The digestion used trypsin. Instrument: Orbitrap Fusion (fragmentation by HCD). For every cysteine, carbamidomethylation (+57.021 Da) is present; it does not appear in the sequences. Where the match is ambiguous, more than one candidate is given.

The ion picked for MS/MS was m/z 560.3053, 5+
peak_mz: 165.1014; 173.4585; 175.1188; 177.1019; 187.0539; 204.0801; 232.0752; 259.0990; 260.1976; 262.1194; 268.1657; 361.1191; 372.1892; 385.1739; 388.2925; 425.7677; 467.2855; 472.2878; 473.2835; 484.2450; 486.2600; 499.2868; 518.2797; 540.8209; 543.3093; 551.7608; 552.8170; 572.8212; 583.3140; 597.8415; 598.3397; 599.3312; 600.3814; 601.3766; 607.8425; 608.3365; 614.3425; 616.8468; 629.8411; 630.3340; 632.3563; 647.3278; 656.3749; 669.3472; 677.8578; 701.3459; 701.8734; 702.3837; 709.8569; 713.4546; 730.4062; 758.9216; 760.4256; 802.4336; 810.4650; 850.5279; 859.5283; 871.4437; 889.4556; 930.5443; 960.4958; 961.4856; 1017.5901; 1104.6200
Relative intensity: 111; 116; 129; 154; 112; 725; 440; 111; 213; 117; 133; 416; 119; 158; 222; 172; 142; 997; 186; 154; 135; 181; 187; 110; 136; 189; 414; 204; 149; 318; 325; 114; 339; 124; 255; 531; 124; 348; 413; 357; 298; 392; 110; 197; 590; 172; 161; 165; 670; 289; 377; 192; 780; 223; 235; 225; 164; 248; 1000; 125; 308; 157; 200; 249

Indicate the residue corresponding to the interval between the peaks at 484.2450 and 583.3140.
The gap is 99.0690, which matches valine (V), residue mass 99.0684.

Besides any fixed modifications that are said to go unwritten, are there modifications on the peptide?
Negative.

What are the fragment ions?
388.2925: y3 +LKK, 632.3563: y5 +ED, 859.5283: y7 +VK, 930.5443: y8 +A, 1017.5901: y9 +S, 1104.6200: y10 +S, 552.8170: y10++, 616.8468: y11++ +Q, 730.4062: y14++ +GGL, 758.9216: y15++ +G, 802.4336: y16++ +S, 268.1657: b3 +GPL, 484.2450: b5 +TD, 583.3140: b6 +V, 810.4650: b8 +KV, 614.3425: y5-H2O, 607.8425: y11-H2O++, 608.3365: y11-NH3++, 961.4856: b21-NH3++, 385.1739: internal-PSAE

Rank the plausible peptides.
GPLTDVKVPSAESGGGLQSSAVKEDLKK 99%

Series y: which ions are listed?
y3, y5, y7, y8, y9, y10, y11, y14, y15 and y16.

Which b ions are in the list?
b3, b5, b6 and b8.